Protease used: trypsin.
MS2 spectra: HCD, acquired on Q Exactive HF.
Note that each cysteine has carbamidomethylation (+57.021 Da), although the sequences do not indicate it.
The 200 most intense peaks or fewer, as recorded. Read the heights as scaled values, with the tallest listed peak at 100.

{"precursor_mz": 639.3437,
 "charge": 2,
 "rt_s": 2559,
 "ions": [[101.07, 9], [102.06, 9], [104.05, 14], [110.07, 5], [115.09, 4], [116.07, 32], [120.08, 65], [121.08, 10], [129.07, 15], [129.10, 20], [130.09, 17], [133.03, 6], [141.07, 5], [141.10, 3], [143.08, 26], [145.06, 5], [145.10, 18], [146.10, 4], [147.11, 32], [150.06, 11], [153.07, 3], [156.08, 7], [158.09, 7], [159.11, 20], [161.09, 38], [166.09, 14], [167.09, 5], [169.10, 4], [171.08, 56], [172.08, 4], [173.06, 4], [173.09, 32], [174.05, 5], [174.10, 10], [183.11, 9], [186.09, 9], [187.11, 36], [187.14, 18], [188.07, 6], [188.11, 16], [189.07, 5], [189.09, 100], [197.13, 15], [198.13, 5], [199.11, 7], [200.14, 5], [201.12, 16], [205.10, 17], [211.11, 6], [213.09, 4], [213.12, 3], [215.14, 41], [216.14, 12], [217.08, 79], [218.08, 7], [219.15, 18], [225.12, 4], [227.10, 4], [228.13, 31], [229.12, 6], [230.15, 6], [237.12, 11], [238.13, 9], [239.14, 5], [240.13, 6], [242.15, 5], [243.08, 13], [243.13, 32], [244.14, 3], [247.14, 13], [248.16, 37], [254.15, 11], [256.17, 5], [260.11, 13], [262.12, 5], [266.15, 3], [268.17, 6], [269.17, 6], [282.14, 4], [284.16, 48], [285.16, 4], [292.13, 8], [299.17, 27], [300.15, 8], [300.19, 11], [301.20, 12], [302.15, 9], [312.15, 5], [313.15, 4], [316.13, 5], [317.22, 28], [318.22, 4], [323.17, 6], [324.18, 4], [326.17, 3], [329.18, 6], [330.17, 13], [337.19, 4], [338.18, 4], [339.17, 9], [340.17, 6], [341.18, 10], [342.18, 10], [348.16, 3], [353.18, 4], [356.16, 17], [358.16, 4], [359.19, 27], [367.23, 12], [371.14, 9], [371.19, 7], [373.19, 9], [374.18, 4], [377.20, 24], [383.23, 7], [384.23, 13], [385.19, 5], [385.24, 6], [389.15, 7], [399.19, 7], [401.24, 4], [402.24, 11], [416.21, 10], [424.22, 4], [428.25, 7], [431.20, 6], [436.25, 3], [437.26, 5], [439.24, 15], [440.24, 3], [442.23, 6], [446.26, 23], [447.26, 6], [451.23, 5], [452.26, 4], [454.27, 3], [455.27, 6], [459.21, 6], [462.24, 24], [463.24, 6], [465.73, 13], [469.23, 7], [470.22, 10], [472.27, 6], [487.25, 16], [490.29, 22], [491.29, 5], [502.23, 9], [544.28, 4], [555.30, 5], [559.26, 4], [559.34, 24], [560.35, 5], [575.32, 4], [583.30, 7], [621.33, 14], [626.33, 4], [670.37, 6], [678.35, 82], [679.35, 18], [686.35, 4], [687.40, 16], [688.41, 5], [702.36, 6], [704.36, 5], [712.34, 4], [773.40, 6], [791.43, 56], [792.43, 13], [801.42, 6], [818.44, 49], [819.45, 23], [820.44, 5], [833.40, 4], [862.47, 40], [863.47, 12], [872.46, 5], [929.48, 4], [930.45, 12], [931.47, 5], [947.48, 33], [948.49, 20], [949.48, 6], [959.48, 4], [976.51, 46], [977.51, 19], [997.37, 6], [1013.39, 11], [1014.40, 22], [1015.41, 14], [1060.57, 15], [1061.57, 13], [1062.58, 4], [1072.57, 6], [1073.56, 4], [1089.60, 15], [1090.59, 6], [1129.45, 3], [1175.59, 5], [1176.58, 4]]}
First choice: STLNALGMIETK [0.99]
Chemical formula: C54H96N14O19S; Explained intensity: 35%; Bond coverage: 10 of 11; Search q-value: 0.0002; Order not shown by the fragments: S1-T2
Fragment ions: 189.09 b2; 678.35 y6; 171.08 b2-H2O; 791.43 y7; 284.16 b3-H2O; 976.51 y9; 862.47 y8; 161.09 a2; 248.16 y2; 147.11 y1; 359.19 y3-H2O; 299.17 int LNA; 377.20 y3; 490.29 y4; 129.10 y1-H2O; 977.51 y9+i; 679.35 y6+i; 130.09 y1-NH3; 487.25 b5; 1089.60 y10; 621.33 y5; 104.05 M immonium; 792.43 y7+i; 863.47 y8+i; 470.22 b5-NH3; 416.21 b4; 373.19 int ALGM; 102.06 E immonium; 302.15 int LGM; 399.19 b4-NH3; 329.18 int TLN; 472.27 y4-H2O; 230.15 y2-H2O; 1072.57 y10-NH3; 491.29 y4+i; 242.15 int ALG; 959.48 y9-NH3; 374.18 int MIE; 172.08 b2-H2O+i; 285.16 b3-H2O+i